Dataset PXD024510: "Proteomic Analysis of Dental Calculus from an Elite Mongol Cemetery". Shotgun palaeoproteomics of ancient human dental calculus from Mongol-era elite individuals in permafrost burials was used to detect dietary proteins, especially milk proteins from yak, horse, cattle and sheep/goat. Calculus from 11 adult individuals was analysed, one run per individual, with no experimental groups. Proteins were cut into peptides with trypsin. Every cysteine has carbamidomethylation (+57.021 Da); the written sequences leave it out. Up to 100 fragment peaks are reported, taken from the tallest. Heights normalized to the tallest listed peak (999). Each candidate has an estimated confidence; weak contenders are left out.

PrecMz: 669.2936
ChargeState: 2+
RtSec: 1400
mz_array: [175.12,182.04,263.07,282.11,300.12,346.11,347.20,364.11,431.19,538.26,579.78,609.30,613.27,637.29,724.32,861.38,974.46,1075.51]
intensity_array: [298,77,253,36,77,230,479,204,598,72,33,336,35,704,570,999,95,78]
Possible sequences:
* DM[Oxidation]TIHDFDTAR (prob. 99%)
Modifications: oxidation on M2
Theoretical neutral mass: 1336.5718 Da
Share of listed intensity explained: 97%
Order taken from the database: D1-M2, F7-D8, T9-A10
Annotation:
- 861.38: y7
- 637.29: precursor-CH4SO++
- 431.19: y7++
- 724.32: y6
- 347.20: y3
- 609.30: y5
- 175.12: y1
- 263.07: b2
- 346.11: b3-H2O
- 364.11: b3
- 974.46: y8
- 1075.51: y9
- 300.12: b3-CH4SO
- 538.26: y9++